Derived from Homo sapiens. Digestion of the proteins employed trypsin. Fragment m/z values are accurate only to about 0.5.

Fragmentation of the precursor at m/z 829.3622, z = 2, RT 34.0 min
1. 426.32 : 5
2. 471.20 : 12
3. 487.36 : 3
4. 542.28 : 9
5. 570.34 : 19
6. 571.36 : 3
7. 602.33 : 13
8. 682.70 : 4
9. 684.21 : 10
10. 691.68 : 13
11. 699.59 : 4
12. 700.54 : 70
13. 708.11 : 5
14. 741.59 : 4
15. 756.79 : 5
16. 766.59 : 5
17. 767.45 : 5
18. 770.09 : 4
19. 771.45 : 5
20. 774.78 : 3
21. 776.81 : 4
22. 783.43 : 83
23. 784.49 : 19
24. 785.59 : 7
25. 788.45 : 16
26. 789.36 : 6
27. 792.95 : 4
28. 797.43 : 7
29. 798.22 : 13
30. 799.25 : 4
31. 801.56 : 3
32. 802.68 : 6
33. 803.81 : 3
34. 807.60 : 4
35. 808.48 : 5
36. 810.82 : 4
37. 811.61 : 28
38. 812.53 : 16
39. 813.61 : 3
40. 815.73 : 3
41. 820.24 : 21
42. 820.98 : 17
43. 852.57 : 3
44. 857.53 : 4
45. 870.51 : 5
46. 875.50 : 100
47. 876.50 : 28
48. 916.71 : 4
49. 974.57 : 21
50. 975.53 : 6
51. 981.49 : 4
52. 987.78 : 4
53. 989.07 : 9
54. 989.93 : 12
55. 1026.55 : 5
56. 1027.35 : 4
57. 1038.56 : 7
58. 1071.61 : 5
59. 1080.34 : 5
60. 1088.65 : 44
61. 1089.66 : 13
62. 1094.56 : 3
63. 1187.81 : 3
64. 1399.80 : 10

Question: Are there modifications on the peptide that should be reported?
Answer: Yes, specifically cyclisation to pyroglutamate on the N-terminus and oxidation on M2.

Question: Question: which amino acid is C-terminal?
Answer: K, that is, lysine.

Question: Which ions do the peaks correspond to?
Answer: y5 487.36; y6 602.33; y7 788.45; y8 875.50; y9 974.57; y10 1088.65; y13 1399.80; y13++ 700.54; b4 471.20; b5 570.34; b6 684.21; b7 783.43; b8 870.51; y7-NH3 771.45; y8-H2O 857.53; y10-NH3 1071.61; b8-H2O 852.57; b9-H2O 1038.56; a5 542.28; precursor-H2O++ 820.24; b5 iso1 571.36; b7 iso1 784.49; y7 iso1 789.36; y8 iso1 876.50; y9 iso1 975.53; y10 iso1 1089.66

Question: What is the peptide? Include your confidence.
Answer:
1. [Gln->pyro-Glu]-QM[Oxidation]PDVNVSWDGEGPK 99%

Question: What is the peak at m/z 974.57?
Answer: The ion observed at m/z 974.57 is y9. It represents the last 9 residues (VSWDGEGPK), charge 1+.

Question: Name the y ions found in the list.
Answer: y5, y6, y7, y8, y9, y10 and y13.